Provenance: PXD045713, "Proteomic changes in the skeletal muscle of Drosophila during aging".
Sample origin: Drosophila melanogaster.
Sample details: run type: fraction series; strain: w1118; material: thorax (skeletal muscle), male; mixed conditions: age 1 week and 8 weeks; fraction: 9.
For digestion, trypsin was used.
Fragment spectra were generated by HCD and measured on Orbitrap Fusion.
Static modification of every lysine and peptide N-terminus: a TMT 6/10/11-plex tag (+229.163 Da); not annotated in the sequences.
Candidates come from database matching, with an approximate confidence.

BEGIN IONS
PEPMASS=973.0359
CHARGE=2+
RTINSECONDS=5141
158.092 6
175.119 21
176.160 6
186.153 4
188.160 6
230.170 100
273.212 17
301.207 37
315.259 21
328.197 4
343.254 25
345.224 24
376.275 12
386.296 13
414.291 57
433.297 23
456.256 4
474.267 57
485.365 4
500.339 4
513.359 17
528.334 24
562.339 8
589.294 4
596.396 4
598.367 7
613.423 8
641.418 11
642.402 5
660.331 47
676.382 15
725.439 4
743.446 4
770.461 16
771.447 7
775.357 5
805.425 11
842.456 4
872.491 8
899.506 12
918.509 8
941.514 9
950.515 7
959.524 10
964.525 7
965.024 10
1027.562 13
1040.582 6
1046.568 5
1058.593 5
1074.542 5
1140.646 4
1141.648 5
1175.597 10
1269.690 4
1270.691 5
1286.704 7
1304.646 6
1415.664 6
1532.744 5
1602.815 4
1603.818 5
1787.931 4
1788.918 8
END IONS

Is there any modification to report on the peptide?
None.

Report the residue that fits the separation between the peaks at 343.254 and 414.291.
A gap of 71.037 fits alanine (A), residue mass 71.037.

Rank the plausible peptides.
- IANLEEQLENEGK - 0.99

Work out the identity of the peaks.
376.275 [y(1)]; 433.297 [y(2)]; 562.339 [y(3)]; 676.382 [y(4)]; 805.425 [y(5)]; 918.509 [y(6)]; 1046.568 [y(7)]; 1304.646 [y(9)]; 1602.815 [y(12)]; 343.254 [b(1)]; 414.291 [b(2)]; 528.334 [b(3)]; 641.418 [b(4)]; 770.461 [b(5)]; 899.506 [b(6)]; 1027.562 [b(7)]; 1140.646 [b(8)]; 1269.690 [b(9)]; 315.259 [a(1)]; 386.296 [a(2)]; 500.339 [a(3)]; 613.423 [a(4)]; 964.525 [parent-NH3 2+]; 230.170 [whole tag]; 965.024 [parent-NH3 2+ 13C]; 1141.648 [b(8) 13C]; 1270.691 [b(9) 13C]; 1603.818 [y(12) 13C]

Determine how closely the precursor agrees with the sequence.
Compared with the calculated m/z (973.0358), the error amounts to +0.1 ppm.